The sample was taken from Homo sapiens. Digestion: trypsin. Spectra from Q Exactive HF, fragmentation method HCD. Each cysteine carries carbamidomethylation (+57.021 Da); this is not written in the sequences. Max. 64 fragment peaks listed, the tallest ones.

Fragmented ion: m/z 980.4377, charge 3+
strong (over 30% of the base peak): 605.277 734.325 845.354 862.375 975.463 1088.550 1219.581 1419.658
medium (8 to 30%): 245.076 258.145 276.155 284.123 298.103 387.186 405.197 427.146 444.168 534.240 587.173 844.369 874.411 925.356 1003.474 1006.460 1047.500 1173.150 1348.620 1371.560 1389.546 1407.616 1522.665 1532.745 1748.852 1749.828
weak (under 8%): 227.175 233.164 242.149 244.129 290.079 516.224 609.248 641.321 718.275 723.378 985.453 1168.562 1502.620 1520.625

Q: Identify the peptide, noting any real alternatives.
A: EADECIESEDKTLAEMLLQEAEEEK (prob. 0.99)

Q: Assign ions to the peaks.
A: 276.155 y2 | 405.197 y3 | 534.240 y4 | 605.277 y5 | 734.325 y6 | 862.375 y7 | 975.463 y8 | 1088.550 y9 | 1219.581 y10 | 1348.620 y11 | 1419.658 y12 | 1532.745 y13 | 1003.474 y17^2+ | 718.275 b6 | 1520.625 b13 | 258.145 y2-18 | 387.186 y3-18 | 516.224 y4-18 | 844.369 y7-18 | 845.354 y7-17 | 298.103 b3-18 | 427.146 b4-18 | 587.173 b5-18 | 1389.546 b12-18 | 1502.620 b13-18 | 227.175 int(LL) | 242.149 int(LQ) | 244.129 int(DK) | 245.076 int(DE) | 290.079 int(EC)